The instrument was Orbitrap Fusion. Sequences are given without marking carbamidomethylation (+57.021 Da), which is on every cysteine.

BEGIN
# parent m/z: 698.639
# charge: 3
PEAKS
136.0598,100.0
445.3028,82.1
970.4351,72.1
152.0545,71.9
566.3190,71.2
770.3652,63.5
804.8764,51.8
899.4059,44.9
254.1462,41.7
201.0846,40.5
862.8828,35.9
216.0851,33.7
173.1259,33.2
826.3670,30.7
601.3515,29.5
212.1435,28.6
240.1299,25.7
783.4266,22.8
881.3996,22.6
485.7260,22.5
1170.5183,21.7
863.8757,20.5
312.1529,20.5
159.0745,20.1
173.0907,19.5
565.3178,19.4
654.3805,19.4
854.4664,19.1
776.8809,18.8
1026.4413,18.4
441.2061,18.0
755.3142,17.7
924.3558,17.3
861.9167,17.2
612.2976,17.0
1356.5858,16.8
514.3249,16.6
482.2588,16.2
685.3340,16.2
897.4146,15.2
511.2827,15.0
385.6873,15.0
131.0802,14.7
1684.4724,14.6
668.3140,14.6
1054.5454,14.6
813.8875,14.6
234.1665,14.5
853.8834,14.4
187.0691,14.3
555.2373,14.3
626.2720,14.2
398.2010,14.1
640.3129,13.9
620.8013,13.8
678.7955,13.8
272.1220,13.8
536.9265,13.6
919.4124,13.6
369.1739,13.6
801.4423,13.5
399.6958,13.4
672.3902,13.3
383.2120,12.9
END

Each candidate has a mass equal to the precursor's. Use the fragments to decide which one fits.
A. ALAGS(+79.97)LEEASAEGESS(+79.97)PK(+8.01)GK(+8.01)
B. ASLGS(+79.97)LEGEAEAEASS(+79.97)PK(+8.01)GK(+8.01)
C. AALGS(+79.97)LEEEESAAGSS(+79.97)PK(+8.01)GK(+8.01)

Best fit: B
Matching b and y ions: 3 for A, 13 for B and 3 for C.

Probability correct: 0.98
Fragment assignments: a2 = 131.0802; b2 = 159.0745; internal-EA-CO = 173.0907; internal-EG = 187.0691; internal-EA = 201.0846; y2 = 212.1435; internal-PK(+8.01) = 234.1665; b3-H2O = 254.1462; internal-AEA = 272.1220; y7 2+ = 385.6873; b5-H3PO4 = 398.2010; y8-H2O 2+ = 441.2061; y4 = 445.3028; y9 2+ = 485.7260; b6-H3PO4 = 511.2827; y5-H3PO4 = 514.3249; y6-H3PO4 = 601.3515; y5 = 612.2976; b7-H3PO4 = 640.3129; y7-H3PO4 = 672.3902; y13 2+ = 678.7955; y7 = 770.3652; y8-H3PO4 = 801.4423; y17-H3PO4 2+ = 862.8828; y8-H2O = 881.3996; b10-H3PO4 = 897.4146; y8 = 899.4059; y18-H3PO4 2+ = 919.4124; b9 = 924.3558; y9 = 970.4351; b11-H3PO4 = 1026.4413; y11 = 1170.5183; y13 = 1356.5858